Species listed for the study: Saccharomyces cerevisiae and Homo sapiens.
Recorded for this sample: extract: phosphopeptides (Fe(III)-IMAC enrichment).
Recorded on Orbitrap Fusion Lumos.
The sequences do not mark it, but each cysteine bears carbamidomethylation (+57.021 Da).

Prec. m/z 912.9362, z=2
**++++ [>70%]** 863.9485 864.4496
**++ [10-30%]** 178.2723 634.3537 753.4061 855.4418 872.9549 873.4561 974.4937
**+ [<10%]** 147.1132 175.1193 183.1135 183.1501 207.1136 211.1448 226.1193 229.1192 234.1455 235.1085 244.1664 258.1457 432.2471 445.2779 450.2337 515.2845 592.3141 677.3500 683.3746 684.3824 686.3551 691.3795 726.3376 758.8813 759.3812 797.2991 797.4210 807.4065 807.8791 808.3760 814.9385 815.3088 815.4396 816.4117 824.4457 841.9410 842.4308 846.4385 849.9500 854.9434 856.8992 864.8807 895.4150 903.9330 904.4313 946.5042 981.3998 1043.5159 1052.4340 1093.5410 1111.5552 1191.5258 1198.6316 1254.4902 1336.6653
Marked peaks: 175.1193 (y1 +R) | 450.2337 (y4 +STS) | 634.3537 (y6 +LA) | 974.4937 (y9 +PQD) | 726.3376 (y13(2+)) | 211.1448 (b2 +IP) | 684.3824 (b6) | 1191.5258 (b10) | 1043.5159 (y10-H3PO4) | 677.3500 (y13-H3PO4(2+)) | 758.8813 (y14-H3PO4(2+)) | 807.4065 (y15-H3PO4(2+)) | 753.4061 (b7-H3PO4) | 1093.5410 (b10-H3PO4) | 183.1501 (a2) | 863.9485 (p-H3PO4(2+)) | 903.9330 (p-H2O(2+)) | 904.4313 (p-NH3(2+)) | 759.3812 (y14-H3PO4(2+)+i) | 864.4496 (p-H3PO4(2+)+i)
Proposed peptide: IPYPGRS[+79.9663]PQDLASTSR [0.99]
Modifications: phosphorylation on S7
Error: +0.6 ppm
Neutral mass: 1823.858 Da